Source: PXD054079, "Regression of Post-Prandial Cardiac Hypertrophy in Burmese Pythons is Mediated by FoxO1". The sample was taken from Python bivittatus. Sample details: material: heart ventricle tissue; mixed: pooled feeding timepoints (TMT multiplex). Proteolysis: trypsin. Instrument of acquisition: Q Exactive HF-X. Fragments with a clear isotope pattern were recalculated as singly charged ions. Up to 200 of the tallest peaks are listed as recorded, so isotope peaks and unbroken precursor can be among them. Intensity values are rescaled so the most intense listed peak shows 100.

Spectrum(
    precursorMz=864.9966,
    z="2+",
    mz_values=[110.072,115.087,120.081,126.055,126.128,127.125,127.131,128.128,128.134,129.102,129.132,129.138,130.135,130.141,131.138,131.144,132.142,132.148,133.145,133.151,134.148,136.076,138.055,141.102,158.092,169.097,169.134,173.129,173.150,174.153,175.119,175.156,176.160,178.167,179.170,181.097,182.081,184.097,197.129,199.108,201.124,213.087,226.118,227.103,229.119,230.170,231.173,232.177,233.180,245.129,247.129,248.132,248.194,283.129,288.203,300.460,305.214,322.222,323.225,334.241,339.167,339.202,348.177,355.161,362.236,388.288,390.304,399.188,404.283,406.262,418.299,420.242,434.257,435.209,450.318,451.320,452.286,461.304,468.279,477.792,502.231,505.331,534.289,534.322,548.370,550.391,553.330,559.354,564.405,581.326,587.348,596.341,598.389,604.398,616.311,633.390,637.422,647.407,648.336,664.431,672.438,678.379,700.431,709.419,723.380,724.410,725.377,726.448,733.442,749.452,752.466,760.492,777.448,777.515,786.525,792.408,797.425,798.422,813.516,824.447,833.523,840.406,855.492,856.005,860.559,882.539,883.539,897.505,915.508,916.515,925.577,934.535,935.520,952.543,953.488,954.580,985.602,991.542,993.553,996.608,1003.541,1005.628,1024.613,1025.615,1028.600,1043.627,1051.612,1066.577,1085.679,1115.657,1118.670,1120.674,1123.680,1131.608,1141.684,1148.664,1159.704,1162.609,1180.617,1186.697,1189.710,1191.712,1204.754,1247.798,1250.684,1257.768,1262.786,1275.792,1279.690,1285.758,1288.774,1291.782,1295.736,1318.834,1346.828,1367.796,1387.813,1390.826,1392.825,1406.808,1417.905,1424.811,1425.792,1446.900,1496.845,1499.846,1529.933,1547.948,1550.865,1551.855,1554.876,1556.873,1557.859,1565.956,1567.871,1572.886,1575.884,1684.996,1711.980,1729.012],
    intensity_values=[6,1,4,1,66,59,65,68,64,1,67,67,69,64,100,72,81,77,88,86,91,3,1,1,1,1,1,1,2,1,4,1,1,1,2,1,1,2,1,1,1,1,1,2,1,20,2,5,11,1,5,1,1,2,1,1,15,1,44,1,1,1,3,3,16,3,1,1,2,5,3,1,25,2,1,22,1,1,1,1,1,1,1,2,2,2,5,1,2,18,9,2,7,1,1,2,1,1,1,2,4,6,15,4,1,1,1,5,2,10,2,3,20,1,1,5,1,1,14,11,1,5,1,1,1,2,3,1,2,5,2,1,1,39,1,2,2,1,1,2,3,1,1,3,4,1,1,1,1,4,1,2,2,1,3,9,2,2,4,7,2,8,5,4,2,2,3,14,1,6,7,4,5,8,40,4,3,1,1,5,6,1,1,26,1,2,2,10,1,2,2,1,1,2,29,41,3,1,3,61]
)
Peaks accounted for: immonium F (120.08), reporter ion (126.13), reporter ion (127.13), reporter ion (127.13), reporter ion (128.13), reporter ion (128.13), reporter ion (129.13), reporter ion (129.14), reporter ion (130.14), reporter ion (130.14), reporter ion (131.14), reporter ion (131.14), reporter ion (132.14), reporter ion (132.15), reporter ion (133.15), reporter ion (133.15), reporter ion (134.15), tag ion (305.21), internal PEQ (355.16), a1 (406.26), b1 (434.26), y1 (451.32), internal PEQF (502.23), a2 (553.33), b2 (581.33), y2 (598.39), b3 (678.38), y3-NH3 (709.42), y3 (726.45), a4 (749.45), b4 (777.45), y4 (855.49), y5-H2O (934.54), y5-NH3 (935.52), y5 (952.54), b6 (1003.54), y6 (1051.61), b7 (1131.61), y7 (1148.66), y8 (1295.74)
Top hit: [TMTpro]-EFPVPEQFK[TMTpro]
Chance of being right: 0.99
PTMs: a TMTpro tag on the N-terminus and a TMTpro tag on K9
Formula: C70[13C]14H127N13[15N]4O21
Calculated mass: 1727.9744 Da
Mass error: +2.5 ppm
Explained intensity: 68%
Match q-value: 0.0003
Order not shown by the fragments: none